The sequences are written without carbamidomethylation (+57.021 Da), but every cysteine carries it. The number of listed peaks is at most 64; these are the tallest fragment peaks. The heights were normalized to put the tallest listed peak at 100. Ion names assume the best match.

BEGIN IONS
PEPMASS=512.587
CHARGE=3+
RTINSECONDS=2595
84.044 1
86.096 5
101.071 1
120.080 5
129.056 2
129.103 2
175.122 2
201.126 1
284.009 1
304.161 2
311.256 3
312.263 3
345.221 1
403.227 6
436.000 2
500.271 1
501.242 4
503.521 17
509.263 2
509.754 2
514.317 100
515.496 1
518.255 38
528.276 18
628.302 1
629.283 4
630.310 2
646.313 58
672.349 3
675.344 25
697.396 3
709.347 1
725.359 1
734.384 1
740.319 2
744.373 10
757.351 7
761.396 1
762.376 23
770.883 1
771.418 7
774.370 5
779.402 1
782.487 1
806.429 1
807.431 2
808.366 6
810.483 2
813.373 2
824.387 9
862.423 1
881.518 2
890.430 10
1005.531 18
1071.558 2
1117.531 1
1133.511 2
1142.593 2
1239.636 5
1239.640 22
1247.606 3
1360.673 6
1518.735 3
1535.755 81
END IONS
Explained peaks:
* 304.161 = y(2)
* 403.227 = y(3)
* 518.255 = y(4)
* 646.313 = y(5)
* 774.370 = y(6)
* 528.276 = b(4)
* 675.344 = b(5)
* 762.376 = b(6)
* 890.430 = b(7)
* 509.754 = b(8)²⁺
* 1133.511 = b(9)
* 628.302 = y(5)-H2O
* 629.283 = y(5)-NH3
* 757.351 = y(6)-NH3
* 734.384 = a(6)
* 84.044 = immonium E-H2O
* 86.096 = immonium L/I
* 101.071 = immonium Q
* 120.080 = immonium F
Proposed sequence: LREEFSQQDVER [99%]
Elemental formula: C64H102N20O24; Share of listed intensity explained: 38%; Bond coverage: 7 of 11; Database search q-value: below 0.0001; Neutral mass: 1534.739 Da; Residues whose order the peaks leave open: L1-E4, E11-R12

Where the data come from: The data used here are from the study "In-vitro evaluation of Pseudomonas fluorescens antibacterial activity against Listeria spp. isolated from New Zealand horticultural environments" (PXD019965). This sample is of Pseudomonas fluorescens origin. Sample conditions: material: cells; medium: BHI broth; time: 24 h growth; extract: whole-cell lysate, tryptic digest. enzyme=trypsin. Instrument used: TripleTOF 6600.